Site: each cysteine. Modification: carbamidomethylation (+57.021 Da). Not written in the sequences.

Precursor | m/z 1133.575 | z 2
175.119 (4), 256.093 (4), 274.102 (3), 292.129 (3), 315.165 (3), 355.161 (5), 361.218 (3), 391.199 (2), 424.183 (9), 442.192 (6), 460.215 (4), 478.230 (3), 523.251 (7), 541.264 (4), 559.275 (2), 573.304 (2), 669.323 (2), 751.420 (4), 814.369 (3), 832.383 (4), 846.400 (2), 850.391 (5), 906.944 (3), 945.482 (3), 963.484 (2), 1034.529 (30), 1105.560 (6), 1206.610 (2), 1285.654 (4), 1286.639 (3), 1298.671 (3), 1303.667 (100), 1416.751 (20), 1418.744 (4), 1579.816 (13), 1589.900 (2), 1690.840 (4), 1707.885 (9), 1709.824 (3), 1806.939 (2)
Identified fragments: [(175.119, "y1 +R"), (361.218, "y3 +SV"), (751.420, "y6 +YQV"), (1034.529, "y9 +PGE"), (1105.560, "y10 +A"), (1206.610, "y11 +T"), (1303.667, "y12 +P"), (1416.751, "y13 +L"), (1579.816, "y14 +Y"), (1707.885, "y15 +Q"), (1806.939, "y16 +V"), (274.102, "b3 +DGT"), (559.275, "b6 +VSV"), (850.391, "b8 +QY"), (963.484, "b9 +L"), (1285.654, "y12-H2O"), (1286.639, "y12-NH3"), (1690.840, "y15-NH3"), (256.093, "b3-H2O"), (355.161, "b4-H2O"), (442.192, "b5-H2O"), (541.264, "b6-H2O"), (669.323, "b7-H2O"), (832.383, "b8-H2O"), (945.482, "b9-H2O"), (292.129, "internal QY"), (315.165, "internal SVQ"), (391.199, "internal VQY"), (478.230, "internal SVQY")]
Shortlist:
1) DGTVSVQYLPTAPGEYQVSVR: firm
Bonds covered: 12 of 20
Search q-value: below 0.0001
Neutral mass: 2265.135 Da
Order taken from the database: D1-T3, V4-S5, P13-E15, Y16-V18, S19-V20

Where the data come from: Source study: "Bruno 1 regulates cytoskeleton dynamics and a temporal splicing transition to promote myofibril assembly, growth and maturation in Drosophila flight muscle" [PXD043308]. Sample source (organism): Drosophila melanogaster. Experimental condition: material: flight muscle. Digest: trypsin. Acquisition details: instrument Q Exactive HF, fragmentation HCD.